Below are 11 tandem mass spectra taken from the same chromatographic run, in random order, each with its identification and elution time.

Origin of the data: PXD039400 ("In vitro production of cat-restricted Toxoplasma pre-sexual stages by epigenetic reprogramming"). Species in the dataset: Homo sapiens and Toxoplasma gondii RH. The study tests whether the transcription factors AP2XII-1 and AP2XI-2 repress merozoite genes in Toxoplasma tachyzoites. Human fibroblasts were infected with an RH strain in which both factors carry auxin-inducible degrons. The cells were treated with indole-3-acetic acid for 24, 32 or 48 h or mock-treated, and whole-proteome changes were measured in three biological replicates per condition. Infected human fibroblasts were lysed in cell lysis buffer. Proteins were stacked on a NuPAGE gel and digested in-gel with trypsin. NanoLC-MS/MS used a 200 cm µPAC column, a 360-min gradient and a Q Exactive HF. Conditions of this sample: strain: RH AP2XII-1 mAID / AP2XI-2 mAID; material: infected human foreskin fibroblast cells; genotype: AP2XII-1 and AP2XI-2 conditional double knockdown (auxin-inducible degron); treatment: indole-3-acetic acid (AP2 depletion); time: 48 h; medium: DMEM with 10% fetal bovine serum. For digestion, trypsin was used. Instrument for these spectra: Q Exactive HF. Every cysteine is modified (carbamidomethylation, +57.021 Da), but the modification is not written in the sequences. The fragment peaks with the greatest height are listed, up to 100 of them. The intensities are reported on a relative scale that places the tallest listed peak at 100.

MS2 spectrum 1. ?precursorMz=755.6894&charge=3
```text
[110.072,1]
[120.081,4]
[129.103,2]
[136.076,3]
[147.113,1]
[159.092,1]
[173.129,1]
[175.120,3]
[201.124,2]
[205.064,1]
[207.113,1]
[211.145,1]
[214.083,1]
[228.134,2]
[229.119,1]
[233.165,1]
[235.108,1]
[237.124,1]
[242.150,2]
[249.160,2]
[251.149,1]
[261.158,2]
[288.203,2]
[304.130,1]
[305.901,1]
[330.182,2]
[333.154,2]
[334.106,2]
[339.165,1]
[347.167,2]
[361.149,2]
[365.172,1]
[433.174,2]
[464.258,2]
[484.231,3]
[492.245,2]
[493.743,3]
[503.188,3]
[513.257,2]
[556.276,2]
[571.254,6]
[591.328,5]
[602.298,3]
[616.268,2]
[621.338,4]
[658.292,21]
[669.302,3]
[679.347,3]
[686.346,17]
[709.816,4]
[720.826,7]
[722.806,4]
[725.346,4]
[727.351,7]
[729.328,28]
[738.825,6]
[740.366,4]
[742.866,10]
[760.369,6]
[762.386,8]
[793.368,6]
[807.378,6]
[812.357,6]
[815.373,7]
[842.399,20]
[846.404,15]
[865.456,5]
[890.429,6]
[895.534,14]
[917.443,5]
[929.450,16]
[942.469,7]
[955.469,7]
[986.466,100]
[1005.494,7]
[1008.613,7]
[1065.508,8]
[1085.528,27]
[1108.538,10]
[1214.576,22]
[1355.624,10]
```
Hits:
1. GSSFLQQVGM[Oxidation]EVGSLASSHGDR 99%
Labelled peaks: 110.07 is imm H, 120.08 is imm F, 173.13 is int SL-CO, 175.12 is y1, 201.12 is int SL, 205.06 is int GM[Oxidation], 207.11 is int SF-CO, 214.08 is b3-H2O, 228.13 is int QV, 229.12 is int EV, 233.17 is int FL-CO, 235.11 is int SF, 242.15 is int LQ, 261.16 is int FL, 304.13 is int VGM[Oxidation], 334.11 is int GM[Oxidation]E, 347.17 is y3, 361.15 is b4-H2O, 365.17 is y7^2+, 433.17 is int VGM[Oxidation]E, 484.23 is y4, 492.25 is b5, 493.74 is y10^2+, 571.25 is y5, 602.30 is b6-H2O, 658.29 is y6, 709.82 is y14^2+, 729.33 is y7, 842.40 is y8, 929.45 is y9, 986.47 is y10, 1085.53 is y11, 1214.58 is y12
Retention time: 252.8 min

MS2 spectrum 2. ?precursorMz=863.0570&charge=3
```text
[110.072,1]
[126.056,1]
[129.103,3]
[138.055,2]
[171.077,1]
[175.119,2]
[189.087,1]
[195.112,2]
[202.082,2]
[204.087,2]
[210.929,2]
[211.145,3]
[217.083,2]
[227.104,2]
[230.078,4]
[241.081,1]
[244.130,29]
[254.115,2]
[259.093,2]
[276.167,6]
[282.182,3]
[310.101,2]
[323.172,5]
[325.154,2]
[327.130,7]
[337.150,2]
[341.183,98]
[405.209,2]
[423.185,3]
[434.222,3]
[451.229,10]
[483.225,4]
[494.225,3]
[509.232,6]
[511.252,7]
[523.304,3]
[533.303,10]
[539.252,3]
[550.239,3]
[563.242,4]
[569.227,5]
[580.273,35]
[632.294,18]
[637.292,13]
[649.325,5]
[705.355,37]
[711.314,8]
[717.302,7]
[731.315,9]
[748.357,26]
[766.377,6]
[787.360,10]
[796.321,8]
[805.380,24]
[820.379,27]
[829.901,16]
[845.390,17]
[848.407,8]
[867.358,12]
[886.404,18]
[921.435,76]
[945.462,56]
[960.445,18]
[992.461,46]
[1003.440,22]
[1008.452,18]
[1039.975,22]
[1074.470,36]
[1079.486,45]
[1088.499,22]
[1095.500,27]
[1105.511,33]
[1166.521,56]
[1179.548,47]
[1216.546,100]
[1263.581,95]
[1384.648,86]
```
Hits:
1. NDPLAAGSHSAESSPSSATDGDKETR 99%
Labelled peaks: 110.07 is imm H, 175.12 is y1, 189.09 is int ES-CO, 202.08 is a2, 211.15 is int PL, 217.08 is int ES, 230.08 is b2, 244.13 is int DK, 276.17 is y2, 282.18 is int PLA, 310.10 is b3-NH3, 327.13 is b3, 405.21 is y3, 423.19 is b4-NH3, 494.23 is b5-NH3, 511.25 is b5, 533.30 is y4, 632.29 is y12^2+, 705.36 is y6, 711.31 is b15^2+, 820.38 is y7, 845.39 is b9-H2O, 921.44 is y8, 992.46 is y9, 1003.44 is y20^2+, 1074.47 is y22^2+, 1079.49 is y10, 1166.52 is y11, 1179.55 is y24^2+, 1263.58 is y12
Retention time: 46.8 min

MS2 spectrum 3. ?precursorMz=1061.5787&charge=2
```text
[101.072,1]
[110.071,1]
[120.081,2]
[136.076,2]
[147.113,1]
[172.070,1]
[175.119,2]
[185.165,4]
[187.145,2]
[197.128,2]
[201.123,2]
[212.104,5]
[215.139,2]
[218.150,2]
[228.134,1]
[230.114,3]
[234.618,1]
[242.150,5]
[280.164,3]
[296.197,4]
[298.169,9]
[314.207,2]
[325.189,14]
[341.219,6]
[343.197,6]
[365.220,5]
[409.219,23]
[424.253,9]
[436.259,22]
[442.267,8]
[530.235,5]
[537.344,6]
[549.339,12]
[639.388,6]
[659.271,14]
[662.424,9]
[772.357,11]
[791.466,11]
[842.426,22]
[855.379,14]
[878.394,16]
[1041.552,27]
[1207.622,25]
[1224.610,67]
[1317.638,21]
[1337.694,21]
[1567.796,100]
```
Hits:
1. VLQTLTELGNFDEIIAFAK 99%
Labelled peaks: 101.07 is imm Q, 120.08 is imm F, 147.11 is y1, 172.07 is int GN, 185.17 is a2, 187.15 is int TL-CO, 197.13 is int TL-H2O, 201.12 is y2-NH3, 212.10 is int QT-H2O, 215.14 is int TL, 218.15 is y2, 230.11 is int QT, 242.15 is int LQ, 325.19 is int LQT-H2O, 341.22 is b3, 343.20 is int LQT, 365.22 is y3, 424.25 is b4-H2O, 436.26 is y4, 442.27 is b4, 537.34 is b5-H2O, 549.34 is y5, 662.42 is y6, 791.47 is y7, 1224.61 is y11, 1337.69 is y12, 1567.80 is y14
Retention time: 332.8 min

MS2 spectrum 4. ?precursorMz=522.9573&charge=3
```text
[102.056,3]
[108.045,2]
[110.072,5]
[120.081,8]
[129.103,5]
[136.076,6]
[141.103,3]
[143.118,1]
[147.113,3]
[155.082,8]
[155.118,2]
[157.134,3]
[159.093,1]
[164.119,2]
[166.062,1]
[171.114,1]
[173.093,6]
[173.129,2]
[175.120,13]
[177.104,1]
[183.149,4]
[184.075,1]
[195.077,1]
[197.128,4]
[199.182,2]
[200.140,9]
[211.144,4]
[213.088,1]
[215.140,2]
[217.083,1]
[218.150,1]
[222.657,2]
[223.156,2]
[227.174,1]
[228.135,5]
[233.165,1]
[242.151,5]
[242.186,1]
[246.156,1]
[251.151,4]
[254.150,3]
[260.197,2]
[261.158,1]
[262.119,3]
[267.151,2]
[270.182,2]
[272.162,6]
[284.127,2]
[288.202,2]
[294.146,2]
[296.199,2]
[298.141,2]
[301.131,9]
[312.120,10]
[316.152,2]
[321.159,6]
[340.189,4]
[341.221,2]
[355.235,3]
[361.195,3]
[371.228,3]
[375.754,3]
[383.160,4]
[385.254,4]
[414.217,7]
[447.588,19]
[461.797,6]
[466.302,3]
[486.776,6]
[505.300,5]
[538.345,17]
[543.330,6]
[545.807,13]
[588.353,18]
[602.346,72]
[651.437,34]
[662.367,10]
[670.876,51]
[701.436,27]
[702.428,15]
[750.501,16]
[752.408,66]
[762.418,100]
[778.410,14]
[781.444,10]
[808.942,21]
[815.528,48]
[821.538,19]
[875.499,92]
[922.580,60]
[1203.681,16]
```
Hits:
1. EAETDVTAVLHILR 99%
Labelled peaks: 102.06 is a1, 110.07 is imm H, 173.09 is a2, 175.12 is y1, 288.20 is y2, 312.12 is b3-H2O, 375.75 is y6^2+, 461.80 is y8^2+, 538.35 is y4, 651.44 is y5, 750.50 is y6, 821.54 is y7, 922.58 is y8
Retention time: 206.1 min

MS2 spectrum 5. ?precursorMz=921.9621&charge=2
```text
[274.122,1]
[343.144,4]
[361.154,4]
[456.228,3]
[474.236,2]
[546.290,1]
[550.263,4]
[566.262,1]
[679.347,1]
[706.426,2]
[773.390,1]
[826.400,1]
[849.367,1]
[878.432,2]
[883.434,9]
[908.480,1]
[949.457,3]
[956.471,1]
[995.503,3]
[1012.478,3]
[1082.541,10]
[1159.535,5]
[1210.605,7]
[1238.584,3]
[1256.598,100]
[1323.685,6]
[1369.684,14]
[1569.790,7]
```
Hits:
1. LCSIIPFEGYLPYDR 99%
Labelled peaks: 274.12 is b2, 343.14 is b3-H2O, 361.15 is b3, 456.23 is b4-H2O, 474.24 is b4, 550.26 is y4, 826.40 is y6, 883.43 is y7, 1012.48 is y8, 1159.54 is y9, 1238.58 is y10-H2O, 1256.60 is y10, 1369.68 is y11, 1569.79 is y13
Retention time: 251.2 min

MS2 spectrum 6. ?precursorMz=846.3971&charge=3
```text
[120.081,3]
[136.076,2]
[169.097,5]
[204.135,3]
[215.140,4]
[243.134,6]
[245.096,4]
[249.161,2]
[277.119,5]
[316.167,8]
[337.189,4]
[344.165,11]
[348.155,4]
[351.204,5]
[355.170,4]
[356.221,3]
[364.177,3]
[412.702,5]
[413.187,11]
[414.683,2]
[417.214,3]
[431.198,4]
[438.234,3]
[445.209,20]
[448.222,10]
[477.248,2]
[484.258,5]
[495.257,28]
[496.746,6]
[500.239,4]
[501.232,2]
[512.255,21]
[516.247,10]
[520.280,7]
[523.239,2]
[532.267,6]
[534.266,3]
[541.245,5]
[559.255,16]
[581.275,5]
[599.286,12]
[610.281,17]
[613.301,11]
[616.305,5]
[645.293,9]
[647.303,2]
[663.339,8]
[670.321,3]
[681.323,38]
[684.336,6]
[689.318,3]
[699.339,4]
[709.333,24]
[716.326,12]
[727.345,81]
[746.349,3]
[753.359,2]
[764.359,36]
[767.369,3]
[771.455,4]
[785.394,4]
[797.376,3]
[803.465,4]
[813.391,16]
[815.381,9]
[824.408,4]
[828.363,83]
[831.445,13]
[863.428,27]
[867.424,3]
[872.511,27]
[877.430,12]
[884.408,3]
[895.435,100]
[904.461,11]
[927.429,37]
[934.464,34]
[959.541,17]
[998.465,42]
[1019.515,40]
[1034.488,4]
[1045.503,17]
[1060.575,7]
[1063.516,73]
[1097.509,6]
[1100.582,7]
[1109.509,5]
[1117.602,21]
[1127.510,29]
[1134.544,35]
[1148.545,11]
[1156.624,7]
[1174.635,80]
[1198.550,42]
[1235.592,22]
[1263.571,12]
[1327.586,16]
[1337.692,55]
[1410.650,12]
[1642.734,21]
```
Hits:
1. PAPM[Oxidation]VSQPAPAFEAEAVM[Oxidation]ADGSFGK 99%
Labelled peaks: 120.08 is imm F, 169.10 is b2, 204.14 is y2, 245.10 is int PM[Oxidation], 277.12 is int FE, 316.17 is int PAF, 337.19 is int PAPA, 344.17 is int PM[Oxidation]V, 348.16 is int AFE, 351.20 is y3, 413.19 is b4, 414.68 is y8^2+, 431.20 is int PM[Oxidation]VS, 438.23 is y4, 445.21 is int PAFE, 477.25 is y5-H2O, 484.26 is a5, 495.26 is y5, 512.26 is b5, 516.25 is int PAFEA, 559.26 is int PM[Oxidation]VSQ, 581.28 is b6-H2O, 599.29 is b6, 610.28 is y6, 613.30 is int PAPAFE, 645.29 is int PAFEAE, 681.32 is y7, 709.33 is b7-H2O, 727.35 is b7, 764.36 is y8-CH4SO, 824.41 is b8, 828.36 is y8, 863.43 is y9-CH4SO, 877.43 is b9-H2O, 895.44 is b9, 927.43 is y9, 934.46 is y10-CH4SO, 998.47 is y10, 1045.50 is b11-H2O, 1063.52 is b11, 1109.51 is y11-H2O, 1127.51 is y11, 1134.54 is y12-CH4SO, 1198.55 is y12, 1327.59 is y13, 1410.65 is y14-CH4SO, 1642.73 is y16
Retention time: 141.4 min

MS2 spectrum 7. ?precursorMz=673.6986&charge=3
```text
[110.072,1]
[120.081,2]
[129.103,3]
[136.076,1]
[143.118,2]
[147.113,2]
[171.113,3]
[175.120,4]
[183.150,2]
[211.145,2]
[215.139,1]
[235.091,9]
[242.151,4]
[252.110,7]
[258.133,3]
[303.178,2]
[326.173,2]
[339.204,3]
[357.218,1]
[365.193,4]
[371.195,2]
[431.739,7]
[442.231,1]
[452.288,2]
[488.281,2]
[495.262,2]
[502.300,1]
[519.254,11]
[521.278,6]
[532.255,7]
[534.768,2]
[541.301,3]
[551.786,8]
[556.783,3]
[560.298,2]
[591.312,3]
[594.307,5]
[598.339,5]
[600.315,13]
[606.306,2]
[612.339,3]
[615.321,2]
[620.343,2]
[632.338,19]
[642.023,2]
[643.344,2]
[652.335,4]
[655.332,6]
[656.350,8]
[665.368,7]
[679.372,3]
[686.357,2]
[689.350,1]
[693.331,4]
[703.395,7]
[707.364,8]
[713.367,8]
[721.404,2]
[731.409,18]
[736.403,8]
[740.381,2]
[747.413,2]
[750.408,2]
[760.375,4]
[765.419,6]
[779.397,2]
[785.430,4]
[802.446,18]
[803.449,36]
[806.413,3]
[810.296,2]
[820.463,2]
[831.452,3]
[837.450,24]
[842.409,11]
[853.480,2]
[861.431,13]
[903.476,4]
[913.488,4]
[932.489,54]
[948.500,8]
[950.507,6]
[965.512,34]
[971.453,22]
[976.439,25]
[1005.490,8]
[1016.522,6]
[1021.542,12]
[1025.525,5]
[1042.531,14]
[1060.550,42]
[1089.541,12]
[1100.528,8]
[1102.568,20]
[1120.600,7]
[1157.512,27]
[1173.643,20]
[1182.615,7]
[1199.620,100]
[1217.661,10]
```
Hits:
1. NHLGVVTVPHQTAYVVER 99%
Labelled peaks: 110.07 is imm H, 136.08 is imm Y, 175.12 is y1, 252.11 is b2, 365.19 is b3, 502.30 is y4, 521.28 is b5, 551.79 is y9^2+, 591.31 is y10-H2O^2+, 600.32 is y10^2+, 620.34 is b6, 665.37 is y5, 703.40 is b7-H2O, 721.40 is b7, 736.40 is y6, 803.45 is b8-NH3, 820.46 is b8, 837.45 is y7, 965.51 is y8, 1102.57 is y9, 1199.62 is y10
Probably co-isolated: GLAPAEISAVCEK (2+), giving 147.11 is y1, 171.11 is b2, 242.15 is b3, 339.20 is b4, 693.33 is y6, 806.41 is y7
Retention time: 71.6 min

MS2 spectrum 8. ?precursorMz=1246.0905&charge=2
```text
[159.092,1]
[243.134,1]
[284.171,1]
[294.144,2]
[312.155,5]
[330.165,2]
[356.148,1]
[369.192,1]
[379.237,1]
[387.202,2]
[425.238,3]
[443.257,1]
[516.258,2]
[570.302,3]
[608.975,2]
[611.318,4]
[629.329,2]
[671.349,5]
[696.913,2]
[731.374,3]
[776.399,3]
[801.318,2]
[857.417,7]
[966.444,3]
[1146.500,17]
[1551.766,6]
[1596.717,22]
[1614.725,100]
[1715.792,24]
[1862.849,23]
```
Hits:
1. EISLWFTPEEICEWTSAQHK 99%
Labelled peaks: 159.09 is imm W, 243.13 is b2, 284.17 is y2, 312.16 is b3-H2O, 330.17 is b3, 356.15 is int PEE, 369.19 is int SLW-H2O, 387.20 is int SLW, 425.24 is b4-H2O, 443.26 is b4, 570.30 is y5, 611.32 is b5-H2O, 629.33 is b5, 671.35 is y6, 776.40 is b6, 857.42 is y7, 1146.50 is y9, 1596.72 is y13-H2O, 1614.73 is y13, 1715.79 is y14, 1862.85 is y15
Retention time: 295.5 min

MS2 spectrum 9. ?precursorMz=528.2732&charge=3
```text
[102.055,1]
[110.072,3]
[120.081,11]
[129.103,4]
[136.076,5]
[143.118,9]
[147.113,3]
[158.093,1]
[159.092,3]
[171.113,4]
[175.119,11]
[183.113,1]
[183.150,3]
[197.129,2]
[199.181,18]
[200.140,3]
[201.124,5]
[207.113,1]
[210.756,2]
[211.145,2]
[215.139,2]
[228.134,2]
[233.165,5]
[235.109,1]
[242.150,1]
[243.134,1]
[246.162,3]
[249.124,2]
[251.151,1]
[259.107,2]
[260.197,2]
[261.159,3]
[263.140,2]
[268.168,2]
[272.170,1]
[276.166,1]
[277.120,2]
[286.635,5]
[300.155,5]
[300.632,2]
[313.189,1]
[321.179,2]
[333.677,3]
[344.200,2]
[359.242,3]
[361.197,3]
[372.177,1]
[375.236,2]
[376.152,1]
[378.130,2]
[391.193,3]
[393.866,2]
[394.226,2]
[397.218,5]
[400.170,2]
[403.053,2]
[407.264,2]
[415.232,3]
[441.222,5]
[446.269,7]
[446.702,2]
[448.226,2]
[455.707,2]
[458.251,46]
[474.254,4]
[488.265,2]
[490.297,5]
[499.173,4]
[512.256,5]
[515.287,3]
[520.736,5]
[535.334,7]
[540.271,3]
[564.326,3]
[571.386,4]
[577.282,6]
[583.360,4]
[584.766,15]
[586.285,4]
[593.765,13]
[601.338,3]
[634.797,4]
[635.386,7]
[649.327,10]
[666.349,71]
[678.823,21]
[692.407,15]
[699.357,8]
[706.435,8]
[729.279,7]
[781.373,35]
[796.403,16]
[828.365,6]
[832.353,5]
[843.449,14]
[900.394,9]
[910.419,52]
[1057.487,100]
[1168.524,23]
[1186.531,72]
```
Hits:
1. LIGIEFEDHAPWR 99%
Labelled peaks: 102.06 is imm E, 110.07 is imm H, 120.08 is imm F, 143.12 is int IG-CO, 158.09 is y1-NH3, 159.09 is imm W, 171.11 is int IG, 175.12 is y1, 199.18 is a2, 215.14 is int IE-CO, 243.13 is int IE, 249.12 is int EF-CO, 259.11 is int EF-H2O, 277.12 is int EF, 300.16 is int GIE, 333.68 is y5^2+, 361.20 is y2, 391.19 is y6^2+, 441.22 is y3-NH3, 458.25 is y3, 520.74 is y8-NH3^2+, 584.77 is y9-H2O^2+, 593.77 is y9^2+, 649.33 is y5-NH3, 666.35 is y5, 678.82 is y11^2+, 781.37 is y6, 910.42 is y7, 1057.49 is y8, 1168.52 is y9-H2O, 1186.53 is y9
Retention time: 169.4 min

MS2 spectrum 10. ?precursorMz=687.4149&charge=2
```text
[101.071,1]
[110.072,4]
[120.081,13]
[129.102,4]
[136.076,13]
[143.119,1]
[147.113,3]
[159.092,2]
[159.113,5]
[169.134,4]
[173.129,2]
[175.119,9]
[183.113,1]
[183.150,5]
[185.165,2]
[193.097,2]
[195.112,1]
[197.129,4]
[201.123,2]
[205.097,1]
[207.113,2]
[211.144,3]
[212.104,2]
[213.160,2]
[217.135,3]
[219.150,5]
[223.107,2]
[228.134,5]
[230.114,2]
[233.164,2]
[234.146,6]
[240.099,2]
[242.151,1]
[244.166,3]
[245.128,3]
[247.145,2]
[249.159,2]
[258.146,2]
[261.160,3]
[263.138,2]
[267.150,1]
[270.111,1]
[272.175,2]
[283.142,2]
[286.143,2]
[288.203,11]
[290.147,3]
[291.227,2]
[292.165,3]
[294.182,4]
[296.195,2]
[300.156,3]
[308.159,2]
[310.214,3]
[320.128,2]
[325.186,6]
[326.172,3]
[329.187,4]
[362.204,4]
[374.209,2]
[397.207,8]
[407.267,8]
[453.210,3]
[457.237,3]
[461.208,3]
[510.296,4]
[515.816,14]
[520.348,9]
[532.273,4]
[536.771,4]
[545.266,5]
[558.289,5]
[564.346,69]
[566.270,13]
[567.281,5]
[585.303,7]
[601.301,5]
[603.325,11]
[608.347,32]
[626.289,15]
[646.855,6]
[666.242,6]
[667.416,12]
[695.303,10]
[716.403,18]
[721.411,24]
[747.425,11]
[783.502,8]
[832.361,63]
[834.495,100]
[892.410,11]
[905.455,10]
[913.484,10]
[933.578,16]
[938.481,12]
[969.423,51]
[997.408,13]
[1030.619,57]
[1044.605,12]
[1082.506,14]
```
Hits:
1. FVPPVLIFVQSK 99%
Labelled peaks: 101.07 is imm Q, 120.08 is imm F, 129.10 is y1-H2O, 147.11 is y1, 219.15 is a2, 234.15 is y2, 247.15 is b2, 294.18 is int VPP, 310.21 is int PVL, 362.20 is y3, 407.27 is int PPVL, 515.82 is y9^2+, 520.35 is int PPVLI, 564.35 is y10^2+, 608.35 is y5, 667.42 is int PPVLIF, 721.41 is y6, 834.50 is y7, 933.58 is y8, 1030.62 is y9
Retention time: 269.3 min

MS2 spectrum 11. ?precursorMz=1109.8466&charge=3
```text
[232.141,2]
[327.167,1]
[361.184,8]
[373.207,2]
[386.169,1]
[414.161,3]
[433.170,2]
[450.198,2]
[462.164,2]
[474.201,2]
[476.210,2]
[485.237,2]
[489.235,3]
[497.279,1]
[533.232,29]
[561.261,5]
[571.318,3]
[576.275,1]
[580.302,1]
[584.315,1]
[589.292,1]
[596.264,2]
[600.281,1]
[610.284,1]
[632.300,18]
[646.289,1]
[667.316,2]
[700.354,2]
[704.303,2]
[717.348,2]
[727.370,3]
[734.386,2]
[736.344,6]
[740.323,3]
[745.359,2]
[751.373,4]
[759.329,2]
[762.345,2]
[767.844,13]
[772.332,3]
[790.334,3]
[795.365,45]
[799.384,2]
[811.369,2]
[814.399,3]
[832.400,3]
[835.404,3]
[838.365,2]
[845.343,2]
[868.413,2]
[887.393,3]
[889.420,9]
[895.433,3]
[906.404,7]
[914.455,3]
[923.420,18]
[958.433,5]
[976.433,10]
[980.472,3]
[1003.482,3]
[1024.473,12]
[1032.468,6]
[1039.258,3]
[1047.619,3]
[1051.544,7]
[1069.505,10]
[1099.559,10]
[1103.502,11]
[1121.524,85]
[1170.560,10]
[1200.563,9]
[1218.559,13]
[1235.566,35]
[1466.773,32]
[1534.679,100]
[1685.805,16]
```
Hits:
1. ISVGSATECAIELFNNSPSDNPTQYVGDEGR 99%
Labelled peaks: 232.14 is y2, 327.17 is int PTQ, 361.18 is y3, 386.17 is int NSPS, 414.16 is int PSDN, 462.16 is int ATEC, 474.20 is int ECAI, 476.21 is y4, 533.23 is y5, 561.26 is y10^2+, 632.30 is y6, 727.37 is b8-H2O, 759.33 is y14-NH3^2+, 767.84 is y14^2+, 795.37 is y7, 887.39 is b9-H2O, 906.40 is y8-NH3, 923.42 is y8, 958.43 is b10-H2O, 976.43 is b10, 1024.47 is y9, 1103.50 is y10-H2O, 1121.52 is y10, 1200.56 is b12-H2O, 1218.56 is b12, 1235.57 is y11, 1534.68 is y14
Retention time: 246.5 min